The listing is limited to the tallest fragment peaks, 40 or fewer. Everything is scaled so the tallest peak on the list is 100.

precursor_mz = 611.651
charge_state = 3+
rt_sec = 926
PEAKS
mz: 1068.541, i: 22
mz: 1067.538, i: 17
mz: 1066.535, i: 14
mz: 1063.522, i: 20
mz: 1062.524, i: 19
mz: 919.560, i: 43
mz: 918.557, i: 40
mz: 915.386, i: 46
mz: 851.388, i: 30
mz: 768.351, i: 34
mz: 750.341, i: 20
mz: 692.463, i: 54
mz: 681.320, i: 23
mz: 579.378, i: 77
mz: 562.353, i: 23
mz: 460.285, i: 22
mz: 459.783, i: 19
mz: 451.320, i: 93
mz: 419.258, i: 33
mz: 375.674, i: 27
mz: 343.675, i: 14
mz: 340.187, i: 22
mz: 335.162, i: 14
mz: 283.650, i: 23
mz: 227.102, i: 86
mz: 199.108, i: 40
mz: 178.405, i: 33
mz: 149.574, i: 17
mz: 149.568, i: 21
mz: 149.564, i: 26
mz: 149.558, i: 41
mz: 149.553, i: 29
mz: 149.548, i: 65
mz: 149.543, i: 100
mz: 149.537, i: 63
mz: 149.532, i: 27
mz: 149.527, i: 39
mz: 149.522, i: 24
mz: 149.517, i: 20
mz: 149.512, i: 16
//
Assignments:
mz,ion
451.320,y1
579.378,y2
692.463,y3
915.386,b5
919.560,y5 iso1
918.557,y5
768.351,b4
419.258,b1
851.388,b5-CH4SO
681.320,b3
562.353,y2-NH3
460.285,y5(2+) iso1
340.187,int. PEL
750.341,b4-H2O
459.783,y5(2+)
Likeliest peptide: (tmtpro)-NM(ox)DSM(ox)PELQK(tmtpro) (prob. 99%)
PTMs: a TMTpro tag on the N-terminus, oxidation on M2, oxidation on M5 and a TMTpro tag on K10
Formula: C64[13C]14H131N15[15N]4O26S2
Theoretical neutral mass: 1831.9305 Da
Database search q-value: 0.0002
From protein: Regulator of nonsense transcripts 1 (UPF1, Q92900)
Protein positions: 578-587
Precursor neutral mass: 1831.931 Da
Order taken from the database: M2-D3, P6-E7

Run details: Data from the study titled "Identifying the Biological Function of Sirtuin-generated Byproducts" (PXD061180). Sampled organism(s): Homo sapiens. Recorded for this sample: strain: HCT116; material: cell lysate; extract: soluble fraction after 48-58 °C heat gradient; multiplexed treatments: water control, O-acetyl-ADP-ribose, ADP-ribose, nicotinamide, NAD, AMP (1 mM each). Digestion protease: trypsin. The instrument was Orbitrap Fusion Lumos, and the fragmentation method was HCD.